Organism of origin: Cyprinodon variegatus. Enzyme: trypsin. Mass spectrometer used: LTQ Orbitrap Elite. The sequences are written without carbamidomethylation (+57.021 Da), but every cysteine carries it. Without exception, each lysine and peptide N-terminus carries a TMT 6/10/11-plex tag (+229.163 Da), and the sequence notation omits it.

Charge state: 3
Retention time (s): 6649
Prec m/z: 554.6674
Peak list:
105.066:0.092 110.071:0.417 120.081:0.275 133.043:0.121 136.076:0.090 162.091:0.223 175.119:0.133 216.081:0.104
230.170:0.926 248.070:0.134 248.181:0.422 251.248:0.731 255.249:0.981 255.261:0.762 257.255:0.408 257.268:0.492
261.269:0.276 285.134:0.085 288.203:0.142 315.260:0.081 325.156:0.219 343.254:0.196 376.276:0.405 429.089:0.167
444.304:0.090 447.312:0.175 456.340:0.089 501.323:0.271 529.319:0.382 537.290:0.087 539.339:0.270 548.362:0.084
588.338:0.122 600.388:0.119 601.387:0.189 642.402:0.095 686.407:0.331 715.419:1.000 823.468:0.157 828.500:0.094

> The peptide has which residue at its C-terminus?
Residue: lysine (K).

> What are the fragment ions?
230.170 tag ion; 315.260 a1; 343.254 b1; 376.276 y1; 444.304 b2; 447.312 y2; 501.323 b3; 548.362 y3; 600.388 b4; 601.387 y4-H2O; 715.419 b5; 828.500 b6

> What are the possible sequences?
LTGVDISQATAK
P(correct): 99%
Other candidates: none close